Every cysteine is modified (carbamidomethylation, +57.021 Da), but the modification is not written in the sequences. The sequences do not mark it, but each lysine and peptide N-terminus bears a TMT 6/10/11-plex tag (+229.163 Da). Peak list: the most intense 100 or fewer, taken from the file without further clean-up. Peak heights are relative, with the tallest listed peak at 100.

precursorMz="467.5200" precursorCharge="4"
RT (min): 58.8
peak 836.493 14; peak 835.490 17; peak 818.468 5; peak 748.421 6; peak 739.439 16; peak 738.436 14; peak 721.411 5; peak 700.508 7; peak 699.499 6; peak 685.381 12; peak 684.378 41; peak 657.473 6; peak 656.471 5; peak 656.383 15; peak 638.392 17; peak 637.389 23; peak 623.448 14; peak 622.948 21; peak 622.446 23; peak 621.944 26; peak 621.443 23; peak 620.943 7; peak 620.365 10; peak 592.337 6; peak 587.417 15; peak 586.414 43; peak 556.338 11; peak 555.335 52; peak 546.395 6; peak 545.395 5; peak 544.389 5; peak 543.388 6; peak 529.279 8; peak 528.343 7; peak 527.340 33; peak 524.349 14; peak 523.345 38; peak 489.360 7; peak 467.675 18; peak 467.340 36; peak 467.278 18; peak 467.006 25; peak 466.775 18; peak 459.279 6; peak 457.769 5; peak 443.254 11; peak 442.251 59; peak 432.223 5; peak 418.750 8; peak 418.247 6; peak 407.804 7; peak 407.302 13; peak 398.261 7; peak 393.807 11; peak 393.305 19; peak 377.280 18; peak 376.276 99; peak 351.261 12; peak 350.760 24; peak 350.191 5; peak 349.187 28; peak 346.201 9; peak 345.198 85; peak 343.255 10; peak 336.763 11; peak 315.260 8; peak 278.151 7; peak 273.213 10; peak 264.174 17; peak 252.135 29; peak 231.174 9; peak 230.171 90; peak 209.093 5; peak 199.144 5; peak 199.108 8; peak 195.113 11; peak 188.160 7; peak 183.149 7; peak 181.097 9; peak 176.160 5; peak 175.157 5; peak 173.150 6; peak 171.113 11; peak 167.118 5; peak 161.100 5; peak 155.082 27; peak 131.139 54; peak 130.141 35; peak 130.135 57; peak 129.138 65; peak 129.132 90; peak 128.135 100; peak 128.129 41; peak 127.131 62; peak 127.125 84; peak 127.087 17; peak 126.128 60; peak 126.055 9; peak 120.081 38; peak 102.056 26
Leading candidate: DPIEPPGPPTNFK
Reliability: 90%
Formula: C81[13C]8H137N17[15N]2O24; Calculated mass: 1866.0293 Da; Mass error: +11.6 ppm; Matched intensity: 73%; Protein match: Titin (Ttn, A2ASS6); Organism: Mus musculus; Residues whose order the peaks leave open: P5-P8
What each peak is:
- 102.056: imm E
- 120.081: imm F
- 126.128: reporter
- 127.087: internal PG-CO
- 127.125: reporter
- 127.131: reporter
- 128.129: reporter
- 128.135: reporter
- 129.132: reporter
- 129.138: reporter
- 130.135: reporter
- 130.141: reporter
- 131.139: reporter
- 155.082: internal PG
- 167.118: internal PP-CO
- 171.113: internal PT-CO
- 181.097: internal PT-H2O
- 195.113: internal PP
- 199.108: internal PT
- 230.171: tag ion
- 231.174: tag ion iso1
- 252.135: internal PPG
- 345.198: b1
- 346.201: b1 iso1
- 349.187: internal PPGP
- 350.191: internal PPGP iso1
- 376.276: y1
- 377.280: y1 iso1
- 418.247: y5 2+
- 442.251: b2
- 443.254: b2 iso1
- 457.769: y6-H2O 2+
- 523.345: y2
- 524.349: y2 iso1
- 527.340: a3
- 528.343: a3 iso1
- 555.335: b3
- 556.338: b3 iso1
- 592.337: y9 2+
- 620.365: y3-NH3
- 637.389: y3
- 638.392: y3 iso1
- 656.383: a4
- 684.378: b4
- 685.381: b4 iso1
- 721.411: y4-NH3
- 738.436: y4
- 818.468: y5-NH3
- 835.490: y5
- 836.493: y5 iso1

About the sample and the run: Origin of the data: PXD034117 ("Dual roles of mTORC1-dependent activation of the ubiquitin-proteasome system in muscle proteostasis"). The analysed material came from Mus musculus. Experimental condition: material: skeletal muscle. Protease for the digest: trypsin. MS used: Q Exactive HF.